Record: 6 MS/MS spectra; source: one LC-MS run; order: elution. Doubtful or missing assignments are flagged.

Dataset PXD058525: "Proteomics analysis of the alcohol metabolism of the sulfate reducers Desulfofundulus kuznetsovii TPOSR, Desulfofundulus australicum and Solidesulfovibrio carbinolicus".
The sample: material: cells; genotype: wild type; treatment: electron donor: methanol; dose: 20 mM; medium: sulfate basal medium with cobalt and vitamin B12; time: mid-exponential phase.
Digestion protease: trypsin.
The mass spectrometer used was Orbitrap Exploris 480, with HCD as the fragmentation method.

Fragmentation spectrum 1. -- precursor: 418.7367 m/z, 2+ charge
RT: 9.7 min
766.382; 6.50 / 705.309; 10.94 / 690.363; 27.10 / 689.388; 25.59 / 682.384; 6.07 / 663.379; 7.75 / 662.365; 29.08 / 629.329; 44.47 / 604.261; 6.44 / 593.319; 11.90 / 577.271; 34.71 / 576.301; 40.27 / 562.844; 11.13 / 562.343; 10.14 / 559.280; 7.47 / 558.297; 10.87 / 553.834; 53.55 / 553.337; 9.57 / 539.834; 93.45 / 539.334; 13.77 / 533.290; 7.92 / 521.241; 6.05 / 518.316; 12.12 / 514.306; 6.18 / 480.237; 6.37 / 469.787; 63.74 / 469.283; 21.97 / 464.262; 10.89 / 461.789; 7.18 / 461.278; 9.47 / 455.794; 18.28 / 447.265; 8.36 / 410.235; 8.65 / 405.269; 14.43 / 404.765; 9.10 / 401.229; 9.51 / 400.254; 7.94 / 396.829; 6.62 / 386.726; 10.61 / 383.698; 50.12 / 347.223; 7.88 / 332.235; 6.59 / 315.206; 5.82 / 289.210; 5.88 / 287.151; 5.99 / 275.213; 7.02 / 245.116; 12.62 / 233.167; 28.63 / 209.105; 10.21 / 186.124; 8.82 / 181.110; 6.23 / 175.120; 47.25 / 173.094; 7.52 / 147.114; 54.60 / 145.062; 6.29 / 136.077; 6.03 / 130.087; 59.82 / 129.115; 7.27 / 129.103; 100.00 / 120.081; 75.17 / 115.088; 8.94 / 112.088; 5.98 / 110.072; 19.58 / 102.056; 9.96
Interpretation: no peptide assigned

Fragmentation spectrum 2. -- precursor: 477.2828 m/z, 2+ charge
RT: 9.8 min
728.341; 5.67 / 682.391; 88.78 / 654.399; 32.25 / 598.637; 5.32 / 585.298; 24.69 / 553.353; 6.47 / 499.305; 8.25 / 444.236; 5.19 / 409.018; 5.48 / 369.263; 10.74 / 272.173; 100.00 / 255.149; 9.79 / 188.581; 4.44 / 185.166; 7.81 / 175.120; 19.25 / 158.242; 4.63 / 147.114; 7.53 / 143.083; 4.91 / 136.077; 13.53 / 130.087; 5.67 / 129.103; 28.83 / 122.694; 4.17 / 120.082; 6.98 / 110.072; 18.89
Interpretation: VLRPSEPR
Conf.: moderate, 70%
Other candidates: n/a
Fragment matches:
175.12: y1
272.17: y2
585.30: y5
369.26: b3
553.35: b5
682.39: b6
255.15: y2-NH3
185.17: a2
654.40: a6

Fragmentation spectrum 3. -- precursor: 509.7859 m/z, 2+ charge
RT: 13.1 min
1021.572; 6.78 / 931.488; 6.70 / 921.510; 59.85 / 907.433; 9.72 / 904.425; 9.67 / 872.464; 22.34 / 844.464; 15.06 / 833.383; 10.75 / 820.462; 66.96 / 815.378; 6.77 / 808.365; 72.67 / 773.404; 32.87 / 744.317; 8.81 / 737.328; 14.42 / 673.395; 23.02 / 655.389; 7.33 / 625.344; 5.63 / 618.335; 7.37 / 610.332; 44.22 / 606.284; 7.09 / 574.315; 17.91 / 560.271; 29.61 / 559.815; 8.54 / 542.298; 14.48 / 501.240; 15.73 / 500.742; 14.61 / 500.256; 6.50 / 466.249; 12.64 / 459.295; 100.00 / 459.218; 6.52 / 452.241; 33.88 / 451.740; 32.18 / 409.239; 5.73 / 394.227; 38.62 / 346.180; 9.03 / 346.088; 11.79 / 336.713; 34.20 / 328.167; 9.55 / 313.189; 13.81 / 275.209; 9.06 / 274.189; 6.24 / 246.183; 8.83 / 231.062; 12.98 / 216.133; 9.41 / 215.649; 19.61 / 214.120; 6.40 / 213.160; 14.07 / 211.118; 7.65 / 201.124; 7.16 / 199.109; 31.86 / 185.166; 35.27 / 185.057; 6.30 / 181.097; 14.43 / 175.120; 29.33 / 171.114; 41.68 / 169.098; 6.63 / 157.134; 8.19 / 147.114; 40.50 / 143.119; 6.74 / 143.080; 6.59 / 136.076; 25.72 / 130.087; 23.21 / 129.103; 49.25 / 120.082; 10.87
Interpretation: TIMVDALQK
Conf.: low, 40%
Other candidates: n/a
Fragment matches:
147.11: y1
459.30: y4
574.32: y5
673.40: y6
346.18: b3
560.27: b5
872.46: b8
129.10: y1-H2O
130.09: y1-NH3
655.39: y6-H2O
328.17: b3-H2O
844.46: a8
313.19: ALQ internal
Looks chimeric with: IVAMNSETR (2+), giving y1 175.12, b2 213.16, y5 606.28, y6 737.33, y7 808.37, y8 907.43

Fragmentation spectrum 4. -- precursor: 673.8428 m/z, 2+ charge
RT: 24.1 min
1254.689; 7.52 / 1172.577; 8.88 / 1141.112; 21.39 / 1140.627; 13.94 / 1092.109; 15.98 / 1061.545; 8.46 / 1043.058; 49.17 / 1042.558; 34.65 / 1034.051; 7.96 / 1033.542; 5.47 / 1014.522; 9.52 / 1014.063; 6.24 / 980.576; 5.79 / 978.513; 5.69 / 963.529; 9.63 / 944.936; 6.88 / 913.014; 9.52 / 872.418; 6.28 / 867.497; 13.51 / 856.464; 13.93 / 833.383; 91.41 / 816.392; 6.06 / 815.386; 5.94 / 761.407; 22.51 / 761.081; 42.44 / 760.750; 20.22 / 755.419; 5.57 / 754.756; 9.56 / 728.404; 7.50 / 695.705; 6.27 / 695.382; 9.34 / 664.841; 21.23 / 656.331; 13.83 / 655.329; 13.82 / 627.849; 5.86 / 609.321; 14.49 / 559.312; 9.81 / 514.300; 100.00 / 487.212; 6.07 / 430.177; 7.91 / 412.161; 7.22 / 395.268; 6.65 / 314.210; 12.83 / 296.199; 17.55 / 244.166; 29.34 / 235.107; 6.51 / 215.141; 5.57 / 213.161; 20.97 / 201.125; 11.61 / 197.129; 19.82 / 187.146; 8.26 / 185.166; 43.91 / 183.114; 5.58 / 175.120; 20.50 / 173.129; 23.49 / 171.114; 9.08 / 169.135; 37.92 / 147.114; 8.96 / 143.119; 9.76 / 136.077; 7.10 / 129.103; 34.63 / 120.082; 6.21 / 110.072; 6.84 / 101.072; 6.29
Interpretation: EREVFGDPLER
Conf.: moderate, 65%
Other candidates: n/a
Fragment matches:
175.12: y1
514.30: y4
609.32: y10++
833.38: b7
816.39: y7-NH3
664.84: parent-H2O++
120.08: immonium F

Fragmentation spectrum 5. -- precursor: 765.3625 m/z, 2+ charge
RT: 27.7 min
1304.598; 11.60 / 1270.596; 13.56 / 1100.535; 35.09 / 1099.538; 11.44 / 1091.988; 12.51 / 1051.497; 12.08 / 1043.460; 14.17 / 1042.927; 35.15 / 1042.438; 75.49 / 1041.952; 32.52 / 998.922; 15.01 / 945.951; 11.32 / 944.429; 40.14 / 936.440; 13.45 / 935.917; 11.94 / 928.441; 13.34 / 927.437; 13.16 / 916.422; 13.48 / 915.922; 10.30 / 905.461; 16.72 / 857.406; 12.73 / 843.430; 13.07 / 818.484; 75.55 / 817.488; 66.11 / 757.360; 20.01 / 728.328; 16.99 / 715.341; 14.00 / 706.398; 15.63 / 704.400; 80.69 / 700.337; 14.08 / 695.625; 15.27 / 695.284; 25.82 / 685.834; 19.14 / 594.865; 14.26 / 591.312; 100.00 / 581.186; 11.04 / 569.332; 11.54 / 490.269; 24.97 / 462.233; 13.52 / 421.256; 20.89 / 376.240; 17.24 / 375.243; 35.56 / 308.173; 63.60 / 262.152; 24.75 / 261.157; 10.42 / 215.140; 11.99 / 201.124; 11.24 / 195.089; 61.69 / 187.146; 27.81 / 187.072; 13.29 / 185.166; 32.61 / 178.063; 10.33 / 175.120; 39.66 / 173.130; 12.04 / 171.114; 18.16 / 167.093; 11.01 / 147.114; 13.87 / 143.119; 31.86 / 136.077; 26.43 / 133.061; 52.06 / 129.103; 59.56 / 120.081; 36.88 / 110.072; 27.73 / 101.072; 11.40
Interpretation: no reliable match

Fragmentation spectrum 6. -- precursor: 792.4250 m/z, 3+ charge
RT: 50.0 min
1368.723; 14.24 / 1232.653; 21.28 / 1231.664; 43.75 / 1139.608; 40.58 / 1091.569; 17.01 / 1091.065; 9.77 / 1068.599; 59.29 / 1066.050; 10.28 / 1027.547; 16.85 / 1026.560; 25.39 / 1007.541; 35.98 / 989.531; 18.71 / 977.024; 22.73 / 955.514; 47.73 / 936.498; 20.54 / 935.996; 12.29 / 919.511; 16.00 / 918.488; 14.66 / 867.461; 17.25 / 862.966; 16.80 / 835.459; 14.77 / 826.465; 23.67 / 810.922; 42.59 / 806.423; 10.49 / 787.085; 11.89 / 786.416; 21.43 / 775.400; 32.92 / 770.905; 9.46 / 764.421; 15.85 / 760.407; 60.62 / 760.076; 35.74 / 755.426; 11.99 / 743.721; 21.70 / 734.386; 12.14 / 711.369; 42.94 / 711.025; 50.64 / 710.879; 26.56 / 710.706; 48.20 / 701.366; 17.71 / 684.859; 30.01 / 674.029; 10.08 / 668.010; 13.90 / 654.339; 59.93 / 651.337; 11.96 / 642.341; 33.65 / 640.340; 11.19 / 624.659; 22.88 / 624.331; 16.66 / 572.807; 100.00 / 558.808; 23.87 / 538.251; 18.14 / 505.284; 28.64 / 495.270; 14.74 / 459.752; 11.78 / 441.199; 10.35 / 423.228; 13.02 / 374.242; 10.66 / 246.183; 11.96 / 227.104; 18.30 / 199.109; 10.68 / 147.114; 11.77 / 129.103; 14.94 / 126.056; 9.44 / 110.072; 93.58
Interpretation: no confident match